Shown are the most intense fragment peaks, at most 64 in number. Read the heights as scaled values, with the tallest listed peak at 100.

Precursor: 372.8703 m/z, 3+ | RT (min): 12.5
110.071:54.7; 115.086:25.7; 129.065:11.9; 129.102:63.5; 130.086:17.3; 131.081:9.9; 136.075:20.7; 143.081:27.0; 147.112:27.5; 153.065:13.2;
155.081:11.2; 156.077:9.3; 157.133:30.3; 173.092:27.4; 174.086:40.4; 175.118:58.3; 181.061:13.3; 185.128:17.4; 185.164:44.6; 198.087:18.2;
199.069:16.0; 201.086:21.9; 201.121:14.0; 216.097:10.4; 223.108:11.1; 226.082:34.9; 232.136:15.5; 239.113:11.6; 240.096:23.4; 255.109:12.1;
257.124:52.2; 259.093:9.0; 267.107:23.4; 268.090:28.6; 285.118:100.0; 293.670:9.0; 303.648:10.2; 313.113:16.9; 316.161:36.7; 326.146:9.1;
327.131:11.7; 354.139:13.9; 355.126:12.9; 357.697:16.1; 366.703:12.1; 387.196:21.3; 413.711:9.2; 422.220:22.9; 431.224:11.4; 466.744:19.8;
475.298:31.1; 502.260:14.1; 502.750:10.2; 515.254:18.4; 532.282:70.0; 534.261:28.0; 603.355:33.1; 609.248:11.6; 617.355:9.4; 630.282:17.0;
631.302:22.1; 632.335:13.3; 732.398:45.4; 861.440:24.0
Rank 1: IAAEEQTAKR
Certainty: secure
PTMs: none
Precursor mass error: -3.9 ppm
Bonds covered: 7 of 9
From protein: PRKR-interacting protein 1 (PRKRIP1, Q9H875)
Protein positions: 118-127
Protein's organism: Homo sapiens
Observed mass: 1115.589 Da
Labelled peaks: a2 at 157.133 | y1 at 175.118 | b2 at 185.128 | y5-NH3++ at 293.670 | y6-H2O++ at 357.697 | y6++ at 366.703 | y7-H2O++ at 422.220 | y7++ at 431.224 | y8++ at 466.744 | y4 at 475.298 | y9++ at 502.260 | y5 at 603.355 | y6 at 732.398 | y7 at 861.440

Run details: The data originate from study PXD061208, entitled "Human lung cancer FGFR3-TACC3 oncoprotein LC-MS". Species: Homo sapiens. Sample details: strain: A549; material: cell lysate immunoprecipitate; genotype: FGFR3 overexpression; extract: anti-FLAG immunoprecipitation. The protein sample was treated with trypsin for digestion. Fragment spectra were generated by HCD and measured on Orbitrap Exploris 480.